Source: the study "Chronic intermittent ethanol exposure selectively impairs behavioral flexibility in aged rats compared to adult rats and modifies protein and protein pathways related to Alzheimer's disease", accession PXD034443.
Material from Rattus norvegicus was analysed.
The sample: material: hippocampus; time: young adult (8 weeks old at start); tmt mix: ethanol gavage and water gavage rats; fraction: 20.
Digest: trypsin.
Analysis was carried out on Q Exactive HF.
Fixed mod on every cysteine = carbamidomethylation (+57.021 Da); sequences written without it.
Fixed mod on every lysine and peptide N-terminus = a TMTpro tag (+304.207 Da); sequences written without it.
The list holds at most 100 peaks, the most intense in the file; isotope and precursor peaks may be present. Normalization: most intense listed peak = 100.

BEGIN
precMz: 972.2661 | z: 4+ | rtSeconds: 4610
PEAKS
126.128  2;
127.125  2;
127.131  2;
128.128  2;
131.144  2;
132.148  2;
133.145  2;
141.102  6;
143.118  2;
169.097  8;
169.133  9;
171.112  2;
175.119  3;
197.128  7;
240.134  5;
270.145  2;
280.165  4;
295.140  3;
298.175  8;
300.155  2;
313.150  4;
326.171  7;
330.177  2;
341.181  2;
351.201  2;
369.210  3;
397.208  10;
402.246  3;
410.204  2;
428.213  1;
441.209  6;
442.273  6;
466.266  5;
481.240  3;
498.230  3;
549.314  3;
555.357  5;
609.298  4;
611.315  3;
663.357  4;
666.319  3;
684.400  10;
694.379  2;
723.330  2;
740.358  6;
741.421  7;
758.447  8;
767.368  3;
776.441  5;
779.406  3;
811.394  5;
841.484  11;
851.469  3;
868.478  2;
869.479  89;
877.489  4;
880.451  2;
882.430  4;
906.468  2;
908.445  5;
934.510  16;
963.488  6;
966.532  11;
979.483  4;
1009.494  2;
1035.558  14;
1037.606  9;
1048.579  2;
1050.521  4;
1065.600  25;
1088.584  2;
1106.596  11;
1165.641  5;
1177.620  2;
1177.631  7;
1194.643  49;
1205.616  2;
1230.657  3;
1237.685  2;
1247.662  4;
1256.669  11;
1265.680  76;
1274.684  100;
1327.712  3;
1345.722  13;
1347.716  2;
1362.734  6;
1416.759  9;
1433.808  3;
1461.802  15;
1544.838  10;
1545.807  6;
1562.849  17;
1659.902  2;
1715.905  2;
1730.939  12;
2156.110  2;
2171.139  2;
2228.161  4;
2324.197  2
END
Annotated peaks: 175.119 (y1), 402.246 (y4), 549.314 (y5), 663.357 (y6), 776.441 (y7), 877.489 (y8), 934.510 (y9), 1035.558 (y10), 1106.596 (y11), 1177.631 (y12), 1274.684 (y13), 1345.722 (y14), 1416.759 (y15), 1545.807 (y16), 1715.905 (y18), 2156.110 (y22), 2324.197 (y24), 442.273 (b1), 555.357 (b2), 684.400 (b3), 741.421 (b4), 869.479 (b5), 966.532 (b6), 1065.600 (b7), 1194.643 (b8), 1265.680 (b9), 1362.734 (b10), 1461.802 (b11), 1562.849 (b12), 1659.902 (b13), 1730.939 (b14), 2171.139 (b18), 2228.161 (b19), 1088.584 (y11-18), 1256.669 (y13-18), 1327.712 (y14-18), 851.469 (b5-18), 1048.579 (b7-17), 1177.620 (b8-17), 1247.662 (b9-18), 1544.838 (b12-18), 841.484 (a5), 1037.606 (a7), 1237.685 (a9), 1433.808 (a11), 141.102 (int. AP-28), 143.118 (int. GL-28), 169.097 (int. AP), 169.133 (int. PV-28), 171.112 (int. GL), 197.128 (int. PV), 240.134 (int. AAP), 270.145 (int. TPA), 280.165 (int. PVT-18), 295.140 (int. PSQ-18), 298.175 (int. PVT), 300.155 (int. LEG), 313.150 (int. PSQ), 326.171 (int. PVE), 341.181 (int. PAAT), 369.210 (int. APVT), 397.208 (int. PVEA), 428.213 (int. LEGQ), 441.209 (int. PSQQ), 466.266 (int. PVTPA), 481.240 (int. PAPSQ), 498.230 (int. PSQQG), 609.298 (int. PAPSQQ), 611.315 (int. PSQQGL), 126.128 (tag reporter), 127.125 (tag reporter), 127.131 (tag reporter), 128.128 (tag reporter), 131.144 (tag reporter), 132.148 (tag reporter), 133.145 (tag reporter)
Likeliest peptide: HLEGQPVEAPVTPAPSQQGLEAAPAATGTLNFGGIR, very high, 99%
Modified residues: only the fixed ones | Chemical formula: C165[13C]7H274N46[15N]2O54 | Theoretical neutral mass: 3885.0346 Da | Mass error: +0.2 ppm | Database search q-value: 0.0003 | From protein: V-type proton ATPase subunit a (Atp6v0a1, A0ABK0LQM6) | Protein positions: 668-703 | Species: Rattus norvegicus | Order taken from the database: P15-Q18, G33-I35